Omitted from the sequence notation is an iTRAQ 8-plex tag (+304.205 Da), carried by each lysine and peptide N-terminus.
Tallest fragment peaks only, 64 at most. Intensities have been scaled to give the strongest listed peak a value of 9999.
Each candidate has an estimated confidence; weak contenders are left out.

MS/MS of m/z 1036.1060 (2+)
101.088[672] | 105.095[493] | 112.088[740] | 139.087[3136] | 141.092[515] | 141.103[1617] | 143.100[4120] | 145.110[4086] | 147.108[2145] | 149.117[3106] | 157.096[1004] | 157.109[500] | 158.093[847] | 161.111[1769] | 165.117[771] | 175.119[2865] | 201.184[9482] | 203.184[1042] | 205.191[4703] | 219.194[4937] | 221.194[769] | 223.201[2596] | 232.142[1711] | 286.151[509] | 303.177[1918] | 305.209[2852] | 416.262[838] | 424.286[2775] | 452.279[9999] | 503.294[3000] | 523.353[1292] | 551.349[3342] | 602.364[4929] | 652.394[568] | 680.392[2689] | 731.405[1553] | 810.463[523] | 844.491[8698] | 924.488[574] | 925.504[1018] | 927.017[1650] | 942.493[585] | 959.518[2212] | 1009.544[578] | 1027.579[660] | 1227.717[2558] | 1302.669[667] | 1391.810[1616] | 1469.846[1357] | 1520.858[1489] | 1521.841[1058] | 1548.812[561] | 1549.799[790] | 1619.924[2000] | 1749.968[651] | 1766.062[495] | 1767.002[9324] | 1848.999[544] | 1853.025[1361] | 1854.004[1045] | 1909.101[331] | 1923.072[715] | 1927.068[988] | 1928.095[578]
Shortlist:
  FVEKDLEVSLAGR (very strong, 99%)
Precursor mass error: +1.9 ppm; Share of listed intensity explained: 46%; Protein: Dehydrogenase/reductase 12-like a (A0A3Q1EZH8); Residues: 29-41; Order not shown by the fragments: none
Assignments:
  452.279 b1
  844.491 y8
  602.364 y6
  551.349 b2
  503.294 y5
  175.119 y1
  424.286 a1
  680.392 b3
  1227.717 b5
  959.518 y9
  1619.924 y12
  303.177 y3
  232.142 y2
  1391.810 y10
  731.405 y7
  1520.858 y11
  1469.846 b7
  523.353 a2
  158.093 y1-NH3
  416.262 y4
  112.088 R-NH3 immonium
  1027.579 parent-NH3^2
  942.493 y9-NH3
  652.394 a3
  810.463 y12^2
  286.151 y3-NH3
  157.109 y1-H2O

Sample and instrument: Organism: Acanthochromis polyacanthus. Recorded for this sample: material: whole brain; time: juvenile, 5 weeks old; extract: protein, tryptic peptides, SCX fractionated; mixed channels: control and elevated CO2 (short-term, long-term, inter-generational) for sensitive and tolerant parental phenotypes. The proteins were cleaved with trypsin. Which instrument? Q Exactive HF.